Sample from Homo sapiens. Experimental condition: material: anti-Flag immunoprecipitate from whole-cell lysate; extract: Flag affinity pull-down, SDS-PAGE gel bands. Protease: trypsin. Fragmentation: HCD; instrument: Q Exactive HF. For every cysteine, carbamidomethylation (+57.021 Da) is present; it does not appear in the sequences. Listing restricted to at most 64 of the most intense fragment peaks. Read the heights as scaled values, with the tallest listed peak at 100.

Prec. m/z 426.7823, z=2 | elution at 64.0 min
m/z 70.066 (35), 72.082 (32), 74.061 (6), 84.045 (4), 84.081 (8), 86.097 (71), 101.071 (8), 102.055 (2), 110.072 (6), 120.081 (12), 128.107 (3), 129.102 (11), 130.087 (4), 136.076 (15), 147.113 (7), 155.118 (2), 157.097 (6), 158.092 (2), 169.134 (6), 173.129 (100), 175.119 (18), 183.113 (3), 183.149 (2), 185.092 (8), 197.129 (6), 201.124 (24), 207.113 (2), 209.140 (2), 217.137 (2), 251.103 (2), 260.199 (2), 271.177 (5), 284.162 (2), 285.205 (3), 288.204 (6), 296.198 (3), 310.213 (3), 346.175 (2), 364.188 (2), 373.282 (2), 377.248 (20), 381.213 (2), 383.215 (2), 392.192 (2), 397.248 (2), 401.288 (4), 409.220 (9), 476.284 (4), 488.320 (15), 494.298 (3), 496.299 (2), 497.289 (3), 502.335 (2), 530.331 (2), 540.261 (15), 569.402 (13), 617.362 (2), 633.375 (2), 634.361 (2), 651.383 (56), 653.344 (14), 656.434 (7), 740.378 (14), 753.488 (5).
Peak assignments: immonium P at 70.066; immonium V at 72.082; immonium K-NH3 at 84.081; immonium L/I at 86.097; y1-H2O at 129.102; y1-NH3 at 130.087; y1 at 147.113; a2 at 169.134; b2 at 197.129; y2 at 260.199; b3 at 284.162; y5^2 at 285.205; int(PVL) at 310.213; y3 at 373.282; y7^2 at 377.248; b4 at 381.213; int(SPVL) at 397.248; int(PSPVL) at 494.298; y5 at 569.402; y6 at 656.434; y7 at 753.488
Plausible peptides:
- VPSPVLIK (confidence 0.99)
Theoretical neutral mass: 851.5480 Da | Mass error: +2.4 ppm | Explained intensity: 38% | Backbone bonds with an ion: 7 of 7 | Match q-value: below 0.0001 | Protein: RRP12-like protein (RRP12, Q5JTH9) | Residues: 178-185 | Observed mass: 851.550 Da | Order not shown by the fragments: none